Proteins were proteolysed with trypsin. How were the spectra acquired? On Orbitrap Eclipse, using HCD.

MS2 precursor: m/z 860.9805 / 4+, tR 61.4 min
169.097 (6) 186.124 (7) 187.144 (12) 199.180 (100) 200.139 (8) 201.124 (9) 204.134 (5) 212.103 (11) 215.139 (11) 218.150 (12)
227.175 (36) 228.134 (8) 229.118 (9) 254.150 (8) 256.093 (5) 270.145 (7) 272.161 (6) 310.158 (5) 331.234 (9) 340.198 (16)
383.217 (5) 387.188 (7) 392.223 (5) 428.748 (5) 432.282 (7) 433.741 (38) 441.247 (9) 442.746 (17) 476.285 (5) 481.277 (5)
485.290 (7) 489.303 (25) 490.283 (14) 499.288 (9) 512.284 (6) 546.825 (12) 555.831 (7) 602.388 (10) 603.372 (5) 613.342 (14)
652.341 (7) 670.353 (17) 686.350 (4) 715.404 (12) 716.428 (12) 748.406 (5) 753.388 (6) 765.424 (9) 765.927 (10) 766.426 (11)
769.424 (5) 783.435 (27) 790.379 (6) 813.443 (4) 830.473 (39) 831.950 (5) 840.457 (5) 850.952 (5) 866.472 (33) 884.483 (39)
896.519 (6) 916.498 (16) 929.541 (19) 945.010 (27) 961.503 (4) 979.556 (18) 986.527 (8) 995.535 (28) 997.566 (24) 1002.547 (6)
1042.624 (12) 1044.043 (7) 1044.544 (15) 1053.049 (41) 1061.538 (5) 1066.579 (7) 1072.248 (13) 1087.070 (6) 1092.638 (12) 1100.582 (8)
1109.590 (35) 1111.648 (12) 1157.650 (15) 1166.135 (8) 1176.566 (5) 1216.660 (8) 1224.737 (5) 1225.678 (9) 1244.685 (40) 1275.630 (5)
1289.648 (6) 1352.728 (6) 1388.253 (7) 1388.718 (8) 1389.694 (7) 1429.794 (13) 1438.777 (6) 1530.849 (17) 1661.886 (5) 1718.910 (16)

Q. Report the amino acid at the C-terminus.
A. Lysine [K].

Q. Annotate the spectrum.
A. 187.14: int(TL-CO), 199.18: a2, 200.14: y2-H2O, 201.12: y2-NH3, 212.10: int(PN), 215.14: int(TL), 218.15: y2, 227.18: b2, 228.13: int(NL), 229.12: int(ID), 254.15: int(GTL-H2O), 272.16: int(GTL), 331.23: y3, 340.20: int(PNK), 387.19: int(IDTG), 432.28: y4, 441.25: int(PNKT), 489.30: y5, 512.28: int(PNKTA), 546.83: b11-H2O^2, 555.83: b11^2, 602.39: y6, 603.37: b12-H2O^2, 715.40: y13^2, 716.43: y7, 765.93: y14^2, 766.43: y14^2 iso1, 813.44: y8-NH3, 830.47: y8, 850.95: y16-H2O^2, 896.52: b9, 916.50: y17^2, 929.54: y9, 945.01: y18^2, 986.53: y19-H2O^2, 995.54: y19^2, 1042.62: y10, 1044.04: y20-H2O^2, 1044.54: y20-NH3^2, 1053.05: y20^2, 1072.25: y31^3, 1092.64: b11-H2O, 1100.58: y21-H2O^2, 1109.59: y21^2, 1157.65: y11, 1166.14: y22^2, 1216.66: y23^2, 1244.69: y12, 1429.79: y13, 1530.85: y14, 1661.89: y15, 1718.91: y16

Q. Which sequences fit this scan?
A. LIPNKTAGTLTIIDTGIGMTK[+57.0215]SDLVNNLGTIAK
Probability correct: 90%

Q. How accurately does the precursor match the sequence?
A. The calculated m/z equals 860.9813; accordingly, the error equals -0.9 ppm.

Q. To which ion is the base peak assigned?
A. The ion a2 gives the peak at m/z 199.180; it corresponds to the first 2 residues (LI), charge 1+, minus CO.

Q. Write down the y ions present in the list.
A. y2, y3, y4, y5, y6, y7, y8, y9, y10, y11, y12, y13, y14, y15, y16, y17, y18, y19, y20, y21, y22, y23 and y31.